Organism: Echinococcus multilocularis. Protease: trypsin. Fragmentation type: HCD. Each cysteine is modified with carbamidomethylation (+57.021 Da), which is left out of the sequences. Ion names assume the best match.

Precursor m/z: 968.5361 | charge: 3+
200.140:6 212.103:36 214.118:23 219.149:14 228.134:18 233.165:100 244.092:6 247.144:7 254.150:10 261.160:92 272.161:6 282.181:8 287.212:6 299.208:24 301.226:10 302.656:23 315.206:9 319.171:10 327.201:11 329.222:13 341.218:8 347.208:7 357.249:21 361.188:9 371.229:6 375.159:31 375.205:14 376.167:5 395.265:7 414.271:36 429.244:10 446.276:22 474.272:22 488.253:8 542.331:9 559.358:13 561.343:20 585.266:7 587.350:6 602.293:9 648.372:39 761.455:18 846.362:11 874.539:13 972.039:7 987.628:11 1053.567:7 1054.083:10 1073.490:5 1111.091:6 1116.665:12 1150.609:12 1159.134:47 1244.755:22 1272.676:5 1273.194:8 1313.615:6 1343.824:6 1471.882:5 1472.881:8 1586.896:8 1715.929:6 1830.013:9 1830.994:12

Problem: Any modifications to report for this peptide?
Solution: No reportable modification.

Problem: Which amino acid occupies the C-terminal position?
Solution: Lysine (K).

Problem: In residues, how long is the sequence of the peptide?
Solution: It contains 26 residues.

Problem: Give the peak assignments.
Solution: 357.249 (y3), 414.271 (y4), 561.343 (y5), 648.372 (y6), 761.455 (y7), 874.539 (y8), 987.628 (y9), 1116.665 (y10), 1244.755 (y11), 1343.824 (y12), 1471.882 (y13), 1586.896 (y14), 1715.929 (y15), 1830.013 (y16), 972.039 (y17^2), 1053.567 (y18^2), 1159.134 (y20^2), 1272.676 (y23^2), 261.160 (b2), 474.272 (b5), 587.350 (b6), 1150.609 (y20-NH3^2), 233.165 (a2), 446.276 (a5), 559.358 (a6), 200.140 (internal LN-CO), 212.103 (internal PN), 214.118 (internal VGG), 219.149 (internal FV-CO), 228.134 (internal LN), 244.092 (internal NE), 247.144 (internal FV), 327.201 (internal VGGL), 361.188 (internal FVGG), 371.229 (internal KEL), 488.253 (internal LPNY), 602.293 (internal PNYLN), 1472.881 (y13+i)

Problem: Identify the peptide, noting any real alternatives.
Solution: IFVGGLPNYLNEDQVKELLLSFGPLK - 99%

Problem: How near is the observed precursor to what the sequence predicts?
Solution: Against the calculated m/z of 968.5354, the error is +0.7 ppm.

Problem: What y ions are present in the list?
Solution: y3, y4, y5, y6, y7, y8, y9, y10, y11, y12, y13, y14, y15, y16, y17, y18, y20 and y23.